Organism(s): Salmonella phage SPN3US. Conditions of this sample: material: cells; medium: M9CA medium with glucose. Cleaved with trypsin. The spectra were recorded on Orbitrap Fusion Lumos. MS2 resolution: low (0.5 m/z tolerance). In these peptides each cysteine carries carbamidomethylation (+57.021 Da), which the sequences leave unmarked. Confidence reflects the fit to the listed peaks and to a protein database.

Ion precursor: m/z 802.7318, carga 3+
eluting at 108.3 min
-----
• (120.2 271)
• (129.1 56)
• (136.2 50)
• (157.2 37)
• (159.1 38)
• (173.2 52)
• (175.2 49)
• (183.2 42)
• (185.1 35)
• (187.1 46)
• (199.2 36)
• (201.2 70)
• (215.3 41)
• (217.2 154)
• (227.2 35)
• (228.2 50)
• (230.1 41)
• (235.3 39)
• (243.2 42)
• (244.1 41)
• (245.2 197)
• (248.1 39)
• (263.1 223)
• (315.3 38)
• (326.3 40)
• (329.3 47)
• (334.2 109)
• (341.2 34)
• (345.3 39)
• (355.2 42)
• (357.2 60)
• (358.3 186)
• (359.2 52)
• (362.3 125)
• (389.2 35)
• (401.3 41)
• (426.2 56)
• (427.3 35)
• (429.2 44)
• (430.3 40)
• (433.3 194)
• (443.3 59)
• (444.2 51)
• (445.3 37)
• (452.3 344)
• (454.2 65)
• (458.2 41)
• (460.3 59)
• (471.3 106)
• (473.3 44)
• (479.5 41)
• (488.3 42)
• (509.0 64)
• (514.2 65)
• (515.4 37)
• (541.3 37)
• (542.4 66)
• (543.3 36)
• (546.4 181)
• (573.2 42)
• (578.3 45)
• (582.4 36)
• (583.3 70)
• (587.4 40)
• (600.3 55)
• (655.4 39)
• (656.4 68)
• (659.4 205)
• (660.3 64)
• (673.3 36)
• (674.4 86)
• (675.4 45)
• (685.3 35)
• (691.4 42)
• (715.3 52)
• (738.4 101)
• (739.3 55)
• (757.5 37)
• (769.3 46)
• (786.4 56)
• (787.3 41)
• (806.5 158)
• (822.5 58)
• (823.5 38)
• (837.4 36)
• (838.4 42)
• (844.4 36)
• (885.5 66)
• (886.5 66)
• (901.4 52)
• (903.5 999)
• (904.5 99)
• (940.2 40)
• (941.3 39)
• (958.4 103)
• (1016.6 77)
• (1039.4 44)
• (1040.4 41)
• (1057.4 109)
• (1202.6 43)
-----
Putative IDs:
* GGLENEDADGVFDALPFLIANTK - 99%
Modified residues: none; Chemical formula: C107H164N26O37; Precursor mass error: -0.6 ppm; Cleavages seen: 18 of 22
Peak identities:
248.1 y2+
362.3 y3+
433.3 y4+
217.2 y4++
546.4 y5+
659.4 y6+
806.5 y7+
903.5 y8+
452.3 y8++
1016.6 y9+
1202.6 y11+
228.2 b3+
357.2 b4+
471.3 b5+
600.3 b6+
715.3 b7+
358.3 b7++
786.4 b8+
901.4 b9+
958.4 b10+
1057.4 b11+
129.1 y1-H2O+
230.1 y2-H2O+
885.5 y8-H2O+
454.2 b5-NH3+
583.3 b6-NH3+
769.3 b8-NH3+
120.2 F immonium
904.5 y8+ iso1